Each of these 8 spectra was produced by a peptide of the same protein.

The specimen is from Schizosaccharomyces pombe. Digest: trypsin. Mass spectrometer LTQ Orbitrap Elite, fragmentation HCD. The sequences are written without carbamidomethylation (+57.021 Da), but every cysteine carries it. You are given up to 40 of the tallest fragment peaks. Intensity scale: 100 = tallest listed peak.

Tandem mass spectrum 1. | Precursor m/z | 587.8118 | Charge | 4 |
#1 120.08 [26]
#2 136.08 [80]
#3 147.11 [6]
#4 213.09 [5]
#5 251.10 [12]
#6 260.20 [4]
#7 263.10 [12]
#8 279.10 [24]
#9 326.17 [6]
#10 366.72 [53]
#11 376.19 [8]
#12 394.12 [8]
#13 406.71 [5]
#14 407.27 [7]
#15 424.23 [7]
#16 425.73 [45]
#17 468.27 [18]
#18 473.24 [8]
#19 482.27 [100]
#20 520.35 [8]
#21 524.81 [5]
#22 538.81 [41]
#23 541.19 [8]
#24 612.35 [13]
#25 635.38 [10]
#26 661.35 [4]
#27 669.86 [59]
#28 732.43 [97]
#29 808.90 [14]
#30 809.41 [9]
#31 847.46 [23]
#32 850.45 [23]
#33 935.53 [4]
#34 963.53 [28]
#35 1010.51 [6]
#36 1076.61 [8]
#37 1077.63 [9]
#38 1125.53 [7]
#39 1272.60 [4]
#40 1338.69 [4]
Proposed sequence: THRLDLNILFDYDPDLFLK (99%)
Matched peaks: Imm-F (120.08); Imm-Y (136.08); y1 (147.11); int. DP (213.09); int. DY-CO (251.10); y2 (260.20); int. FD (263.10); int. DY (279.10); int. PDL (326.17); y6 2+ (366.72); int. LFD (376.19); int. DYD (394.12); y3 (407.27); y7 2+ (424.23); b7 2+ (425.73); int. PDLF (473.24); b8 2+ (482.27); y4 (520.35); b9 2+ (538.81); int. FDYD (541.19); b10 2+ (612.35); y5 (635.38); b11-NH3 2+ (661.35); b11 2+ (669.86); y6 (732.43); b13 2+ (808.90); y7 (847.46); b7 (850.45); b8 (963.53); y8 (1010.51); b9 (1076.61); y9 (1125.53); y10 (1272.60)

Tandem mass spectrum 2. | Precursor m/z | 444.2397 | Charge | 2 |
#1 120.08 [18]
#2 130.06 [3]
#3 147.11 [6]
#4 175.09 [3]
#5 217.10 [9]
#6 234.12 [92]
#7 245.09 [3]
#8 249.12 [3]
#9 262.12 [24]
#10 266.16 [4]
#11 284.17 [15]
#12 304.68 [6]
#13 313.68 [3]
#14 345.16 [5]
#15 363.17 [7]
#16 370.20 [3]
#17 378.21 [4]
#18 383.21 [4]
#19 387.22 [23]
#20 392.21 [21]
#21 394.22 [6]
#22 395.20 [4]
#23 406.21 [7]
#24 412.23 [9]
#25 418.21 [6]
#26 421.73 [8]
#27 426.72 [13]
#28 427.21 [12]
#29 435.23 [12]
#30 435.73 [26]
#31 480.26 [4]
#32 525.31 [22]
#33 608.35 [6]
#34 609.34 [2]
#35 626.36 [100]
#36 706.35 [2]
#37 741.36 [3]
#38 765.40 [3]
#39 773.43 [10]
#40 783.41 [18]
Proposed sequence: NFTIQHK (99%)
Matched peaks: Imm-F (120.08); y1 (147.11); a2 (234.12); b2-NH3 (245.09); int. FT (249.12); b2 (262.12); y2-H2O (266.16); y2 (284.17); y5-H2O 2+ (304.68); y5 2+ (313.68); b3-H2O (345.16); b3 (363.17); y6-H2O 2+ (378.21); y6 2+ (387.22); y3-H2O (394.22); y3-NH3 (395.20); y3 (412.23); parent-H2O 2+ (435.23); parent-NH3 2+ (435.73); int. TIQH (480.26); y4 (525.31); y5-H2O (608.35); y5-NH3 (609.34); y5 (626.36); b6 (741.36); y6 (773.43)

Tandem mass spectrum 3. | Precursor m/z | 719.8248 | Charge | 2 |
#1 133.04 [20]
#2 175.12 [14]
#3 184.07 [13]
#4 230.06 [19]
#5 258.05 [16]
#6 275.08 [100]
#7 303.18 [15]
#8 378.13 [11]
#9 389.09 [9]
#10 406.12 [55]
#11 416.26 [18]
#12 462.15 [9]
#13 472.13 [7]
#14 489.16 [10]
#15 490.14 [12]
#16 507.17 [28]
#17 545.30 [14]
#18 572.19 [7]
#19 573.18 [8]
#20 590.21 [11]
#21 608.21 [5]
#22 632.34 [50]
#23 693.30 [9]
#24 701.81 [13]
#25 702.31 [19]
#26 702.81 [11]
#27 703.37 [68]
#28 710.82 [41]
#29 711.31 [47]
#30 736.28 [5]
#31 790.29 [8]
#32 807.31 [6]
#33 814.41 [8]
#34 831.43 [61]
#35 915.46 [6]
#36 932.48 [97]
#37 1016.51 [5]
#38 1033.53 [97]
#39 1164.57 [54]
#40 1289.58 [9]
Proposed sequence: CNMTTQASELQR (99%)
Matched peaks: a1 (133.04); y1 (175.12); b2-NH3 (258.05); b2 (275.08); y2 (303.18); a3 (378.13); b3-NH3 (389.09); b3 (406.12); y3 (416.26); b4-H2O (489.16); b4-NH3 (490.14); b4 (507.17); y4 (545.30); b5-H2O (590.21); b5 (608.21); y5 (632.34); y6 (703.37); parent-H2O 2+ (710.82); parent-NH3 2+ (711.31); b6 (736.28); b7-NH3 (790.29); b7 (807.31); y7-NH3 (814.41); y7 (831.43); y8-NH3 (915.46); y8 (932.48); y9-NH3 (1016.51); y9 (1033.53); y10 (1164.57)

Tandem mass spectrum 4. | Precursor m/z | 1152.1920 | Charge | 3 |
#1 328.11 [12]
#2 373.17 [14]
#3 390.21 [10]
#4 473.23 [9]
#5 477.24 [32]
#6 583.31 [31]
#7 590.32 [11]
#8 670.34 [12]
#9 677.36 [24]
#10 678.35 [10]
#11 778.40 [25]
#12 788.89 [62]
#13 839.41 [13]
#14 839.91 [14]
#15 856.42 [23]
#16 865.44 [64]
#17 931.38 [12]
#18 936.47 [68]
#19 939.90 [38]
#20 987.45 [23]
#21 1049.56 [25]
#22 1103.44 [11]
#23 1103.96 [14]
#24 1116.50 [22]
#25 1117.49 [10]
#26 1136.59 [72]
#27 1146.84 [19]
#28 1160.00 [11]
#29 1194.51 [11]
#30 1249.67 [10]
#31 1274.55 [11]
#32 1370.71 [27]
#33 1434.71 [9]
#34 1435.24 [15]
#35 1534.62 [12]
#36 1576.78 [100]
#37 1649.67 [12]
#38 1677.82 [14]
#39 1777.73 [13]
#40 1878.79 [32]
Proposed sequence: KEDPISWMEGTMEDQTPDDISLASTSLSTNR (99%)
Matched peaks: int. PDD (328.11); b3 (373.17); y3 (390.21); y4 (477.24); b5 (583.31); y5 (590.32); b6 (670.34); y6 (677.36); y7 (778.40); y15 2+ (788.89); y16 2+ (839.41); y16 2+ 13C (839.91); b7 (856.42); y8 (865.44); b16-NH3 2+ (931.38); y9 (936.47); b16 2+ (939.90); b8 (987.45); y10 (1049.56); b19 2+ (1103.44); b9 (1116.50); y11 (1136.59); b20 2+ (1160.00); b21-H2O 2+ (1194.51); y12 (1249.67); b11 (1274.55); y15 (1576.78); b14 (1649.67); y16 (1677.82); b15 (1777.73); b16 (1878.79)

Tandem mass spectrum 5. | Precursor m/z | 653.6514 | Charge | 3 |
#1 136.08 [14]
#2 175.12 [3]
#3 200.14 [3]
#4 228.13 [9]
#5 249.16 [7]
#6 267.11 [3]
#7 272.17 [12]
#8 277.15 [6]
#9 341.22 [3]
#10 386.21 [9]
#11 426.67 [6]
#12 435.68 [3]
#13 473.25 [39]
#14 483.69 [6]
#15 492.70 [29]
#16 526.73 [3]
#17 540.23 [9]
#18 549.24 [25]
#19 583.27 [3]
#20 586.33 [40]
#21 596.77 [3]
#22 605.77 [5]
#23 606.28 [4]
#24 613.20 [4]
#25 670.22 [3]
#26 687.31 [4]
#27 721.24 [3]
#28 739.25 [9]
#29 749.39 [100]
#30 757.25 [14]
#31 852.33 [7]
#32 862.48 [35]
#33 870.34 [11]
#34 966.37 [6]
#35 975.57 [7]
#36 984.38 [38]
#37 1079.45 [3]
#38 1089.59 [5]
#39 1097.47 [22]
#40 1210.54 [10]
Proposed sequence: EHCDAGSINLLYLSNPR (99%)
Matched peaks: Imm-Y (136.08); y1 (175.12); int. IN-CO (200.14); int. IN (228.13); int. LY-CO (249.16); b2 (267.11); y2 (272.17); int. LY (277.15); int. INL (341.22); y3 (386.21); b8-H2O 2+ (426.67); b8 2+ (435.68); y4 (473.25); b9-H2O 2+ (483.69); b9 2+ (492.70); b10-H2O 2+ (540.23); b10 2+ (549.24); y5 (586.33); b11-H2O 2+ (596.77); b11 2+ (605.77); b5 (613.20); b6 (670.22); b12 2+ (687.31); b7-H2O (739.25); y6 (749.39); b7 (757.25); b8-H2O (852.33); y7 (862.48); b8 (870.34); b9-H2O (966.37); y8 (975.57); b9 (984.38); b10-H2O (1079.45); b10 (1097.47); b11 (1210.54)

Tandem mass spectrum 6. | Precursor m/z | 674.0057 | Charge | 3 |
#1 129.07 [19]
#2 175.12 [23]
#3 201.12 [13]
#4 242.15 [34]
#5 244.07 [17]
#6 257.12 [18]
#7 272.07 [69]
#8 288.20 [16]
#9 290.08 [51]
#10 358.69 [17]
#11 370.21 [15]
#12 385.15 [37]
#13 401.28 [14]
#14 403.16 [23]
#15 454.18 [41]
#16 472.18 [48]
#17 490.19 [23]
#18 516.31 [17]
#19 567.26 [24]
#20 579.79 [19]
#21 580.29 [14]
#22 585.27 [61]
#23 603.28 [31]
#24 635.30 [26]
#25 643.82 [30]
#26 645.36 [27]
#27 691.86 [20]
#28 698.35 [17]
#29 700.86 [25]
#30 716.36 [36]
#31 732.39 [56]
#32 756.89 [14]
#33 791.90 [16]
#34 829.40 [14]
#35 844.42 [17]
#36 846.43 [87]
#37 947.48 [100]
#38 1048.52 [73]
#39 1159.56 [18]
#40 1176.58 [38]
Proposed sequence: ECLSILQQTTNSEDLIR (99%)
Matched peaks: y1 (175.12); int. LS (201.12); int. LQ (242.15); int. QQ (257.12); b2-H2O (272.07); y2 (288.20); b2 (290.08); int. LQQ (370.21); b3-H2O (385.15); y3 (401.28); b3 (403.16); b4-H2O (472.18); b4 (490.19); y4 (516.31); y10-H2O 2+ (579.79); y10-NH3 2+ (580.29); b5-H2O (585.27); b5 (603.28); y11-H2O 2+ (643.82); y5 (645.36); b6-H2O (698.35); y12-NH3 2+ (700.86); b6 (716.36); y6 (732.39); y13-H2O 2+ (756.89); y7-NH3 (829.40); b7 (844.42); y7 (846.43); y8 (947.48); y9 (1048.52); y10-NH3 (1159.56); y10 (1176.58)

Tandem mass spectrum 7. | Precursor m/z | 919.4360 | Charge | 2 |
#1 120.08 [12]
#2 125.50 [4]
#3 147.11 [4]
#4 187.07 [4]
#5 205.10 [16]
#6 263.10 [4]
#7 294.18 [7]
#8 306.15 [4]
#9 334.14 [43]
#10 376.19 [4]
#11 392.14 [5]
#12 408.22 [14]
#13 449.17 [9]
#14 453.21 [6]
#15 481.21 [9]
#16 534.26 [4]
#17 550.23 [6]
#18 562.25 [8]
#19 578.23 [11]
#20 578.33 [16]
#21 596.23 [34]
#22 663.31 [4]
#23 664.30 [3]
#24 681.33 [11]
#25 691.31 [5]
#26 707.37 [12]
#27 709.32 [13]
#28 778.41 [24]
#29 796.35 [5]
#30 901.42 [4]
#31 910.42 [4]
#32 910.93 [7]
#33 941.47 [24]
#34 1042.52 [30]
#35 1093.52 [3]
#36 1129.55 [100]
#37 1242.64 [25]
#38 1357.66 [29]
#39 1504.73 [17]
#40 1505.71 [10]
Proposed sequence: FGEFDISTYAEGLNFK (99%)
Matched peaks: Imm-F (120.08); y1 (147.11); int. GE (187.07); b2 (205.10); int. FD (263.10); y2 (294.18); a3 (306.15); b3 (334.14); int. FDI (376.19); int. EFD (392.14); y3 (408.22); int. GEFD (449.17); a4 (453.21); b4 (481.21); y5 (578.33); b5 (596.23); a6 (681.33); b6-H2O (691.31); y6 (707.37); b6 (709.32); y7 (778.41); b7 (796.35); parent-H2O 2+ (910.42); parent-NH3 2+ (910.93); y8 (941.47); y9 (1042.52); y10 (1129.55); y11 (1242.64); y12 (1357.66); y13 (1504.73)

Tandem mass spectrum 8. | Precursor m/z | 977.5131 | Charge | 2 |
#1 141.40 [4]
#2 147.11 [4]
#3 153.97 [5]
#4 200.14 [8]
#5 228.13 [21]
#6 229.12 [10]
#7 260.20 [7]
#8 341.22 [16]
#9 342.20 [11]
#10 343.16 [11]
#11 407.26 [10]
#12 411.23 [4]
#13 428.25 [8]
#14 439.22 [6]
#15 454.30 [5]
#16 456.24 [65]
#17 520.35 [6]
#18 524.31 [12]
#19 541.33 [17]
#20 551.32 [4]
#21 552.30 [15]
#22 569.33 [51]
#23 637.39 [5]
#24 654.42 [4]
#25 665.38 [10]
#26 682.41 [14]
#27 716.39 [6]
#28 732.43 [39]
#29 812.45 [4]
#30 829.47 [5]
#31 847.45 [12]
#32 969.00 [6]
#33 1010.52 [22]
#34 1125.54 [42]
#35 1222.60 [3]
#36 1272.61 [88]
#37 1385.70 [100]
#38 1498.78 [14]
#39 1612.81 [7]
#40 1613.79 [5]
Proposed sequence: LDLNILFDYDPDLFLK (99%)
Matched peaks: y1 (147.11); int. LN-CO (200.14); int. LN (228.13); b2 (229.12); y2 (260.20); int. LNI (341.22); b3 (342.20); int. DLN (343.16); y3 (407.26); a4 (428.25); b4-NH3 (439.22); int. LNIL (454.30); b4 (456.24); y4 (520.35); a5 (541.33); b5-H2O (551.32); b5-NH3 (552.30); b5 (569.33); a6 (654.42); b6-NH3 (665.38); b6 (682.41); y6 (732.43); b7-NH3 (812.45); b7 (829.47); y7 (847.45); parent-NH3 2+ (969.00); y8 (1010.52); y9 (1125.54); b10 (1222.60); y10 (1272.61); y11 (1385.70); y12 (1498.78); y13 (1612.81)

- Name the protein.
  Elongator complex protein 1 (elp1, O59704).

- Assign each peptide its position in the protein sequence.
  FGEFDISTYAEGLNFK (456-471), THRLDLNILFDYDPDLFLK (697-715), LDLNILFDYDPDLFLK (700-715), NFTIQHK (907-913), ECLSILQQTTNSEDLIR (974-990), EHCDAGSINLLYLSNPR (1005-1021), KEDPISWMEGTMEDQTPDDISLASTSLSTNR (1090-1120), CNMTTQASELQR (1192-1203).

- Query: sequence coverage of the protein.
  Coverage 9% (119/1253 residues).